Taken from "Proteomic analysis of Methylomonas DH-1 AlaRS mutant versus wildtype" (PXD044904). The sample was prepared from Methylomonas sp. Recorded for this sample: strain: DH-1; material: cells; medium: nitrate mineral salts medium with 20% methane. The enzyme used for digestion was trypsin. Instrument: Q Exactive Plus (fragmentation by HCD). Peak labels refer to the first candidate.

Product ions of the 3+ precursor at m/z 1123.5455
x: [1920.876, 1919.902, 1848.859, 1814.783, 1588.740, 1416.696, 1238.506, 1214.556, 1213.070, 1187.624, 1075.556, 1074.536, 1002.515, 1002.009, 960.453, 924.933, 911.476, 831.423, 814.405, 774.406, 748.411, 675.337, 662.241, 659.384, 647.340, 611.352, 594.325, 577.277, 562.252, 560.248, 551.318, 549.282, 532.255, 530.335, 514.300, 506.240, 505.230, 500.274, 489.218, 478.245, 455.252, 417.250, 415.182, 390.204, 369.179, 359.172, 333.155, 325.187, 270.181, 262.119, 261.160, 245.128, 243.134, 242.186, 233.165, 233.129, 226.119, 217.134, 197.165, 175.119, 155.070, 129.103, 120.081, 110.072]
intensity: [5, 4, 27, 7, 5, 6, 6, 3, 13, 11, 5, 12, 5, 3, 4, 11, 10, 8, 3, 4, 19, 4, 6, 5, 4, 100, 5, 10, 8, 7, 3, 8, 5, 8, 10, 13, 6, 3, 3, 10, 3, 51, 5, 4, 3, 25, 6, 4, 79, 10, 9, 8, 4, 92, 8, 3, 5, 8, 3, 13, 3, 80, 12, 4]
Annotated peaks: y1 = 175.119 | y4 = 514.300 | y5 = 611.352 | y6 = 748.411 | y7 = 911.476 | y8 = 1074.536 | y9 = 1187.624 | y11 = 1416.696 | y13 = 1588.740 | y15 = 1848.859 | y15 2+ = 924.933 | y16 = 1919.902 | y16 2+ = 960.453 | y20 2+ = 1213.070 | b2 = 270.181 | b3 = 417.250 | b4 = 530.335 | b5 = 659.384 | b6 = 774.406 | b7 = 831.423 | a1 = 129.103 | a2 = 242.186 | int(PF-CO) = 217.134 | int(LF-CO) = 233.165 | int(LE) = 243.134 | int(PF) = 245.128 | int(LF) = 261.160 | int(FN) = 262.119 | int(NFA) = 333.155 | int(PFN) = 359.172 | int(FLE) = 390.204 | int(LEDG) = 415.182 | int(FLED) = 505.230 | int(PFNF) = 506.240 | int(IYYH) = 577.277 | int(PYGDND) = 662.241 | imm. H = 110.072 | imm. F = 120.081
Putative IDs:
  [Carbamidomethyl]-VLFLEDGLPFNFAPYGDNDIYYHPPIER, probability 35%
  [Carbamidomethyl]-VLFLEDGIPFNFAPYGDNDIYYHPPIER, probability 35%
  anything else, probability 30%
The I/L forms fit the peaks equally well.